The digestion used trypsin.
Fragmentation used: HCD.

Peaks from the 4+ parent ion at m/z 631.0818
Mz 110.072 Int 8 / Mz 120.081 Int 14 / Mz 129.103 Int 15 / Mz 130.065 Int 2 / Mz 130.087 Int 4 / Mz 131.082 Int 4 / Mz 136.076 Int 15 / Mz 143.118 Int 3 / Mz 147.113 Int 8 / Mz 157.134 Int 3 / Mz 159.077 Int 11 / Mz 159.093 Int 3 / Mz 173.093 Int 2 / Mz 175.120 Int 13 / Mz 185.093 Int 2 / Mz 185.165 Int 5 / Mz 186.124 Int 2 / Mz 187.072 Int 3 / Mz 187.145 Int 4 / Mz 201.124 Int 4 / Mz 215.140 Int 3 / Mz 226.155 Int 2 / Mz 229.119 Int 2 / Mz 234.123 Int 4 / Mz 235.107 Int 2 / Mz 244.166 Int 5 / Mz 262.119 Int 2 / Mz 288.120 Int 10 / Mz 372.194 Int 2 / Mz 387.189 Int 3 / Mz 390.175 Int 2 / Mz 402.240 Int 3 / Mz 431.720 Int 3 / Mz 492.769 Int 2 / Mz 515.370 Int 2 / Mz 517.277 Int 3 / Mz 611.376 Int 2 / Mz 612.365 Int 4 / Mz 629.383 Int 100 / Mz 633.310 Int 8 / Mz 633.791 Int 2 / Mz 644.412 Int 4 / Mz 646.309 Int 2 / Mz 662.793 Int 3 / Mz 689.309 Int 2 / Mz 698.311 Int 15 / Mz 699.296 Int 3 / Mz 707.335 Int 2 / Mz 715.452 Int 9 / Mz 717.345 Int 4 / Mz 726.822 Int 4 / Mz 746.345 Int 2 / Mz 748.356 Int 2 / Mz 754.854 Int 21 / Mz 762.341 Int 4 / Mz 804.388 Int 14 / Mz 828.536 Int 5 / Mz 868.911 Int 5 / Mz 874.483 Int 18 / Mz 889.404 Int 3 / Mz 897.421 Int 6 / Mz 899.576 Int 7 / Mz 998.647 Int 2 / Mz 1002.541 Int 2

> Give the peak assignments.
175.120 -> y1 +R, 515.370 -> y4 +IVK, 644.412 -> y5 +E, 715.452 -> y6 +A, 828.536 -> y7 +I, 899.576 -> y8 +A, 998.647 -> y9 +V, 431.720 -> b7 2+, 633.791 -> b11 2+, 698.311 -> b12 2+ +E, 726.822 -> b13 2+ +G, 762.341 -> b14 2+ +A, 689.309 -> b12-H2O 2+, 185.165 -> a2, 110.072 -> H immonium, 120.081 -> F immonium

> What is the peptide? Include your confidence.
VLHFHNNMTGDEGAVAIAEIVKR
Probability: 99%

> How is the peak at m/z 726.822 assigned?
That's b13 2+ at m/z 726.822, in other words the first 13 residues (VLHFHNNMTGDEG), charge 2+.

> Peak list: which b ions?
b7, b11, b12, b13 and b14.

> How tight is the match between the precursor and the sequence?
The theoretical value, m/z 631.0800, yields a relative error of +2.9 ppm.

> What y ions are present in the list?
y1, y4, y5, y6, y7, y8 and y9.